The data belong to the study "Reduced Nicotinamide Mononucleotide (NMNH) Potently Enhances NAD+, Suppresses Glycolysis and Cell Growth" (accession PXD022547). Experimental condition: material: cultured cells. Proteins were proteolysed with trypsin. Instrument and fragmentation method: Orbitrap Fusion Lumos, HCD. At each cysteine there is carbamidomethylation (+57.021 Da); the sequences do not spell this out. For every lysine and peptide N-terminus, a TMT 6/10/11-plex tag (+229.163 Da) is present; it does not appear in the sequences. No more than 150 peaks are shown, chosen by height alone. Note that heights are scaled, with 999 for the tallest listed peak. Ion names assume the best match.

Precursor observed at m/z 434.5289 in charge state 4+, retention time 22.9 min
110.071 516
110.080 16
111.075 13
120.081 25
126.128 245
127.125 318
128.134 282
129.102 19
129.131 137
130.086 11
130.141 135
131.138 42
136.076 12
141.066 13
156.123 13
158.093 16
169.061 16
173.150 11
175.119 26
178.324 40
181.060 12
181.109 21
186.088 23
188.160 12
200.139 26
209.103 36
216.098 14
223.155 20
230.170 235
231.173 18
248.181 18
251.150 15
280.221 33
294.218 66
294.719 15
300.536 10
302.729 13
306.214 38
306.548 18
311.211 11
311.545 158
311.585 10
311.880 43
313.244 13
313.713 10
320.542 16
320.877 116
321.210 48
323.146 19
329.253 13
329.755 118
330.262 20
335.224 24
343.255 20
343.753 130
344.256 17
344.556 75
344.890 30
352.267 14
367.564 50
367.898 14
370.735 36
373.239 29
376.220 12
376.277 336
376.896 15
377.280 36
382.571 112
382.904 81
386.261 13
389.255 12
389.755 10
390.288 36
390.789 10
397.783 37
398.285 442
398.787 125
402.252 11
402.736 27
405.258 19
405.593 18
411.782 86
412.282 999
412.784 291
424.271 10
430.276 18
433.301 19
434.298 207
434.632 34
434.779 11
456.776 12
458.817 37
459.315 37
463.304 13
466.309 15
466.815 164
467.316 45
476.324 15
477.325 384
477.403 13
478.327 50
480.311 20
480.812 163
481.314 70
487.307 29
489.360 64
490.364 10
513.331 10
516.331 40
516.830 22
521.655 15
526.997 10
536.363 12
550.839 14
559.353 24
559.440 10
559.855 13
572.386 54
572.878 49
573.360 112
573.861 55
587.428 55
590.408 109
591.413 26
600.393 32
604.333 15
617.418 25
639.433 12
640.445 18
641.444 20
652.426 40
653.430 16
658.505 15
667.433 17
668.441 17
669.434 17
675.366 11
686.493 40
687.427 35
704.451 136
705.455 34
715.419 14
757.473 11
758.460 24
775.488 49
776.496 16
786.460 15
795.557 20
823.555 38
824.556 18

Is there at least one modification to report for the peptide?
No, none to report.

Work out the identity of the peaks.
110.071 [immonium H], 111.075 [immonium H M+1], 126.128 [reporter ion], 127.125 [reporter ion], 128.134 [reporter ion], 129.131 [reporter ion], 130.141 [reporter ion], 131.138 [reporter ion], 158.093 [internal AN-CO], 181.109 [internal HA-CO], 186.088 [internal AN], 209.103 [internal HA], 230.170 [whole tag], 231.173 [whole tag M+1], 294.218 [b_1(2+)], 294.719 [b_1(2+) M+1], 320.877 [b_4(3+)], 321.210 [b_4(3+) M+1], 323.146 [internal HAN], 343.753 [b_2(2+)], 344.256 [b_2(2+) M+1], 344.556 [b_5(3+)], 344.890 [b_5(3+) M+1], 376.277 [y_1], 377.280 [y_1 M+1], 382.571 [b_6(3+)], 382.904 [b_6(3+) M+1], 412.282 [b_3(2+)], 412.784 [b_3(2+) M+1], 430.276 [precursor-NH3(4+)], 456.776 [y_6(2+)], 459.315 [y_2-H2O], 477.325 [y_2], 478.327 [y_2 M+1], 480.812 [b_4(2+)], 481.314 [b_4(2+) M+1], 516.331 [b_5(2+)], 516.830 [b_5(2+) M+1], 559.440 [a_1], 587.428 [b_1], 590.408 [y_3], 591.413 [y_3 M+1], 658.505 [a_2], 686.493 [b_2], 687.427 [y_4-NH3], 704.451 [y_4], 705.455 [y_4 M+1], 757.473 [y_5-H2O], 758.460 [y_5-NH3], 775.488 [y_5], 776.496 [y_5 M+1], 795.557 [a_3], 823.555 [b_3], 824.556 [b_3 M+1]

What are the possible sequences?
1. KVHHANLTK, very strong